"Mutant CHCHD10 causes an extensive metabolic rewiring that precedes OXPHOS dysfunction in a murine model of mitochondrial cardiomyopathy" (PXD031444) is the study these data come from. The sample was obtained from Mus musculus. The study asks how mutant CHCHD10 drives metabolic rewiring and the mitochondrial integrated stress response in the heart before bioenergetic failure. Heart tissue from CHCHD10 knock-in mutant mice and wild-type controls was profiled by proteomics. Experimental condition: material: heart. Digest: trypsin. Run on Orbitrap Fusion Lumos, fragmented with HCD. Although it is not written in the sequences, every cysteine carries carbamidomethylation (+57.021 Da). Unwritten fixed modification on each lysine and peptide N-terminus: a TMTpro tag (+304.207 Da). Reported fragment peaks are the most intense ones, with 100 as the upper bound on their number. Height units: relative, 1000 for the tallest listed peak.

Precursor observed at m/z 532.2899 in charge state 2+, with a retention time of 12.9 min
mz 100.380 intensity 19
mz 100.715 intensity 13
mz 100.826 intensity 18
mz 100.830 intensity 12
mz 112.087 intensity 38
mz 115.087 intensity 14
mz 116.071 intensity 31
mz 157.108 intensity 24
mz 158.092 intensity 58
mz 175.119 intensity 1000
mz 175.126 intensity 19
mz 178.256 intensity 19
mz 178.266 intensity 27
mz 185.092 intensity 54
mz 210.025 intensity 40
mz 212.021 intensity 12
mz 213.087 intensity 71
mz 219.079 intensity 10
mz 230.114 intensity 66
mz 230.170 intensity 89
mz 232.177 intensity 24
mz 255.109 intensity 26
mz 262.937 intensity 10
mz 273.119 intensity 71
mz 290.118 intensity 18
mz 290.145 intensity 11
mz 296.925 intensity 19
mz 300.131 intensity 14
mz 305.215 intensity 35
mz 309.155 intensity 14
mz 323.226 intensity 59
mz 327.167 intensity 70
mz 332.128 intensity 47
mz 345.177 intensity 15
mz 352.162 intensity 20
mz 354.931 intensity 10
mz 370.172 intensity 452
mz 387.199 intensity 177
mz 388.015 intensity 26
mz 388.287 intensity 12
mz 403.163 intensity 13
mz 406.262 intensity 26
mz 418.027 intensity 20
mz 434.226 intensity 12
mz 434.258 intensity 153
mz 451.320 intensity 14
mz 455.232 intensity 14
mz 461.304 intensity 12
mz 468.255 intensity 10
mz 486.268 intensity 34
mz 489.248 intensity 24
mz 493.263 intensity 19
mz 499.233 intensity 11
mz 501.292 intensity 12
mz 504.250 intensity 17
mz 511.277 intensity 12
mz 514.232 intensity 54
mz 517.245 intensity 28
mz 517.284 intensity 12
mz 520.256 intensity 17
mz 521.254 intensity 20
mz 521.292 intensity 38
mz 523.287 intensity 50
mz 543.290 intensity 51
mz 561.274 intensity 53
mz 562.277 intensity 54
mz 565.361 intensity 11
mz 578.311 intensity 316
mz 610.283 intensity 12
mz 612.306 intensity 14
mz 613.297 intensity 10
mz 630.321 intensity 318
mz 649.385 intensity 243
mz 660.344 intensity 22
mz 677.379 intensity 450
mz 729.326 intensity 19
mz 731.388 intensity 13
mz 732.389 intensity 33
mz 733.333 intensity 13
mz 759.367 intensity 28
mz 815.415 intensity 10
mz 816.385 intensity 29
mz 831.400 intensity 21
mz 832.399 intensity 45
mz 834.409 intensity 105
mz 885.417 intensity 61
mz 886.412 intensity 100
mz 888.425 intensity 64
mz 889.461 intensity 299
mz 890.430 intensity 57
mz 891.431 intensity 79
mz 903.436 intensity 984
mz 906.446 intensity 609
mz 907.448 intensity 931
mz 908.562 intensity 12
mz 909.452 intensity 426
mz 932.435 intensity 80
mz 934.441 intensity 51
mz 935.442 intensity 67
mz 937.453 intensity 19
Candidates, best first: {"ESGVPDR": "very strong, 99%"}
Mods: only the fixed ones | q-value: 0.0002 | Observed mass: 1062.565 Da
Peaks accounted for: y1 (175.12); y3-17 (370.17); b4 (677.38); y6 (630.32); b3 (578.31); b6 (889.46); a4 (649.39); y3 (387.20); b1 (434.26); y2-17 (273.12); y1-17 (158.09); y5 (543.29); precursor-18^2+ (523.29); immonium R-17 (112.09); b2 (521.29); whole tag (305.22); y4 (486.27); a1 (406.26); y1-18 (157.11); y6-18 (612.31); y2 (290.15); y6-17 (613.30); y4-18 (468.26)